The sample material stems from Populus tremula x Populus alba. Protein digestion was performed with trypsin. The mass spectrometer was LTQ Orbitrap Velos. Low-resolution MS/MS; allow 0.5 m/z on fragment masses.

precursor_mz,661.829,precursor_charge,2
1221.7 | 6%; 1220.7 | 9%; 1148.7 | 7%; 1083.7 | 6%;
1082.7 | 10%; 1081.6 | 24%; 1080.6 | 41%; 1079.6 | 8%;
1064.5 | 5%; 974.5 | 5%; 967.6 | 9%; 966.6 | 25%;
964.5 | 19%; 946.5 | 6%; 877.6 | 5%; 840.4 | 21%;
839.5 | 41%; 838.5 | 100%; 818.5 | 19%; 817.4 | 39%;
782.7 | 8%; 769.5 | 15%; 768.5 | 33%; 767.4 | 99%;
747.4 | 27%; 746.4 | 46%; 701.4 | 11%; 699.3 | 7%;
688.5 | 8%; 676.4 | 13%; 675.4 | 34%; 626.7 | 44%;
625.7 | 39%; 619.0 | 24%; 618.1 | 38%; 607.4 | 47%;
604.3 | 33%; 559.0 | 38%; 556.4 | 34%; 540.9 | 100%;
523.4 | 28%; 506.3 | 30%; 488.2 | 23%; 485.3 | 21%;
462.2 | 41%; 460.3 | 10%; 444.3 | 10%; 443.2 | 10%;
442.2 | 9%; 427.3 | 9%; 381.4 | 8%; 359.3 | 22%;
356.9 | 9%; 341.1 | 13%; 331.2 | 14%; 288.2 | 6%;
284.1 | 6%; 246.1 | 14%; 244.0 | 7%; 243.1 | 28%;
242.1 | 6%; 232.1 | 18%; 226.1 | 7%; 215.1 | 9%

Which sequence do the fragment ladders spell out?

The precursor appears at m/z 661.829 with charge 2+; its neutral mass is 1321.643 Da.

Beginning at water plus a proton (19.018), read the y ions from the C-terminus:
y2 246.1: +227.1 = a gap consistent with A + R, or K/Q + V, or L/I + N
y3 359.3: +113.2 = L/I
y4 506.3: +147.0 = F
y5 607.4: +101.1 = T
y6 767.4: +160.0 = C(+57.02)
y7 838.5: +71.1 = A
y8 966.6: +128.1 = K/Q
y9 1080.6: +114.0 = N
Remaining mass between the last y ion and MH+: 242.1 = a gap consistent with E + L/I, or K/Q + N

b series, N-terminal residue first, counted from a proton (1.007):
b2 243.1: +242.1 = a gap consistent with E + L/I, or K/Q + N
b4 485.3: +242.2 = a gap consistent with E + L/I, or K/Q + N
b5 556.4: +71.1 = A
b7 817.4: +261.0 = a gap consistent with C(+57.02) + T, or F + N, or M(+15.99) + N
b8 964.5: +147.1 = F
b10 1148.7: +184.2 = a gap consistent with A + L/I, or P + S
Last b ion to whole peptide (MH+, less water): 155.9 = R

The complement of y 246.1 lies 71.1 from b 1148.7: A

The steps fix [gap 242.1]N(K/Q)AC(cam)TFLAR, where a mass stands for residues that they leave open. Any L could be I.

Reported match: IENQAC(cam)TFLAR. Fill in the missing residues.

- IE: calculated 242.127, observed 242.1
The peptide's calculated mass is 1321.645 Da.

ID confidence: confident
Assignments:
- a(2), 215.1
- b(2)-NH3, 226.1
- b(2), 243.1
- y(2), 246.1
- y(3), 359.3
- b(4), 485.3
- y(4), 506.3
- y(9)(2+), 540.9
- b(5), 556.4
- y(5), 607.4
- b(6)-NH3, 699.3
- y(6), 767.4
- y(6) 13C, 768.5
- b(7), 817.4
- b(7) 13C, 818.5
- y(7), 838.5
- y(7) 13C, 839.5
- b(8)-H2O, 946.5
- b(8), 964.5
- y(8), 966.6
- y(8) 13C, 967.6
- y(9), 1080.6
- y(9) 13C, 1081.6
- b(10), 1148.7